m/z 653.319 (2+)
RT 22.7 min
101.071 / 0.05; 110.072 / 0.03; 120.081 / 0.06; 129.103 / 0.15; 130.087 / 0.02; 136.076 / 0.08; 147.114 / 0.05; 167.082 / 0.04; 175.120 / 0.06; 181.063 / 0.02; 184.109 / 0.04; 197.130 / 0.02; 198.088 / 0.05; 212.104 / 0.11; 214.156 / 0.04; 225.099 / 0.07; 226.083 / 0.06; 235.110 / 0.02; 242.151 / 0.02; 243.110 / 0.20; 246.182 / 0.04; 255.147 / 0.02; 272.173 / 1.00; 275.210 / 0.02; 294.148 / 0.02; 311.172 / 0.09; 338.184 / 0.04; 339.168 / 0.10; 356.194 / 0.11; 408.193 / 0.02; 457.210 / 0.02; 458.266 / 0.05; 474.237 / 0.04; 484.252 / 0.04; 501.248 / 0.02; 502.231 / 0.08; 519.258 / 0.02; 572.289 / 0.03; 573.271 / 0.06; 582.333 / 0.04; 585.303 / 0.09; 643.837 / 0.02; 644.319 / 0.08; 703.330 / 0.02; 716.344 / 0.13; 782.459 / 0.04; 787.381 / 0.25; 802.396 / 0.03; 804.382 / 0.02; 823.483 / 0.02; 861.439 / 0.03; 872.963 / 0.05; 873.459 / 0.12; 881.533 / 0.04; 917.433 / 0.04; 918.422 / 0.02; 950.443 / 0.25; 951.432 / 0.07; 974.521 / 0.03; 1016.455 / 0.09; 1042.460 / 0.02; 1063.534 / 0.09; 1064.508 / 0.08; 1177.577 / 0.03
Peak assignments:
mz,ion
175.120,y1 +R
272.173,y2 +P
484.252,y4 +PD
585.303,y5 +T
716.344,y6 +M
787.381,y7 +A
950.443,y8 +Y
1063.534,y9 +I
1177.577,y10 +N
243.110,b2 +QN
356.194,b3 +I
519.258,b4 +Y
255.147,y2-NH3
225.099,b2-H2O
226.083,b2-NH3
338.184,b3-H2O
339.168,b3-NH3
501.248,b4-H2O
502.231,b4-NH3
572.289,b5-H2O
573.271,b5-NH3
703.330,b6-H2O
804.382,b7-H2O
1016.455,b9-H2O
101.071,a1
644.319,precursor-H2O²⁺
235.110,int(YA)
136.076,immonium Y
Possible peptides:
1. QNIYAMTPDPR (0.99)
Mods: none | Elemental formula: C56H88N16O18S | Bond coverage: 9 of 10 | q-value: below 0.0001 | Source protein: Pyruvate kinase (pyk, A0A4V0YR92) | Observed mass: 1304.623 Da

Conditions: The sample: material: cells; genotype: wild type; treatment: electron donor: methanol; dose: 20 mM; medium: sulfate basal medium with cobalt and vitamin B12; time: mid-exponential phase. Digestion enzyme: trypsin. The fragmentation method was HCD, and the measurements were made on Orbitrap Exploris 480.